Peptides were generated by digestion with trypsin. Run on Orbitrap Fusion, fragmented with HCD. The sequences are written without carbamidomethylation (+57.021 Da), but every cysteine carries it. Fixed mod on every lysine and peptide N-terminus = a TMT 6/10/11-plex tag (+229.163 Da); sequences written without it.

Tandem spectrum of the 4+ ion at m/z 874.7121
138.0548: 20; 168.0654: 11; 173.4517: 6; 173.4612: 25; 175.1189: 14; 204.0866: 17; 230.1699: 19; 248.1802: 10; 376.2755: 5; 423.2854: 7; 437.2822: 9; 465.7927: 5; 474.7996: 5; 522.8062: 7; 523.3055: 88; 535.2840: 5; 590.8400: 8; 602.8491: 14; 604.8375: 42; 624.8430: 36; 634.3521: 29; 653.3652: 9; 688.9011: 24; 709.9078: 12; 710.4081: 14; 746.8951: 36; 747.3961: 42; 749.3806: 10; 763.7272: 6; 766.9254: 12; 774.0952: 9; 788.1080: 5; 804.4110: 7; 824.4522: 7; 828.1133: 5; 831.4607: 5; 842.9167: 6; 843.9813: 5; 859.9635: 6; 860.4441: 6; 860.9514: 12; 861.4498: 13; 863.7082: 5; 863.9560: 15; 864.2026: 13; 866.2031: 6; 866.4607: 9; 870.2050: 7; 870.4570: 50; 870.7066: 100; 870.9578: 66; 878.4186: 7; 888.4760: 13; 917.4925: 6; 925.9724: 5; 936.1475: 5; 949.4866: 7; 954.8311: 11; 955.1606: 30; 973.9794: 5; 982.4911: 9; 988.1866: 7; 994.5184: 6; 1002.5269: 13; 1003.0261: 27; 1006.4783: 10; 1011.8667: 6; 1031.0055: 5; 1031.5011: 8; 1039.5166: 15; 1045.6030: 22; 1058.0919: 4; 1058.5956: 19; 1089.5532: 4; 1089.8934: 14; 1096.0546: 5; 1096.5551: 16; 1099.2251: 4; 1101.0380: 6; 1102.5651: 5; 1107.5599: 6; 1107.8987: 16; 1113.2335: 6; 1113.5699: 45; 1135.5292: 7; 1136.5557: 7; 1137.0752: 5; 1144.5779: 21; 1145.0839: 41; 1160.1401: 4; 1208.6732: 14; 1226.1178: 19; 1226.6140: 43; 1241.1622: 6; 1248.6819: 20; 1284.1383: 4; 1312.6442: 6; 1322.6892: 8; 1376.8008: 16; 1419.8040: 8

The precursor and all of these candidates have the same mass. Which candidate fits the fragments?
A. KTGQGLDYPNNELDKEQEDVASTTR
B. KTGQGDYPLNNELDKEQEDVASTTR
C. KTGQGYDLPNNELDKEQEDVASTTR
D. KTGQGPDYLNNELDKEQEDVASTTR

The answer is B, KTGQGDYPLNNELDKEQEDVASTTR.

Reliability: 99%
Annotated peaks:
175.1189,y1
230.1699,cleaved tag
437.2822,b4++
465.7927,b5++
523.3055,b6++
535.2840,y5
604.8375,b7++
634.3521,y6
653.3652,b8++
709.9078,b9++
710.4081,b9++ isotope
746.8951,y11++
747.3961,y11++ isotope
749.3806,y7
766.9254,b10++
804.4110,y12++
860.9514,y13++
861.4498,y13++ isotope
870.2050,parent-H2O++++
870.4570,parent-NH3++++
870.7066,parent-NH3++++ isotope
870.9578,parent-NH3++++ 2nd isotope
878.4186,y8
888.4760,b12++
954.8311,b19+++
955.1606,b19+++ isotope
973.9794,y15-NH3++
982.4911,y15++
1002.5269,b14++
1003.0261,b14++ isotope
1006.4783,y9
1031.0055,y16-NH3++
1031.5011,y16-NH3++ isotope
1039.5166,y16++
1045.6030,b6
1096.0546,y17++
1107.8987,b24+++
1135.5292,y10
1144.5779,y18++
1145.0839,y18++ isotope
1208.6732,b7
1226.1178,y19++
1226.6140,y19++ isotope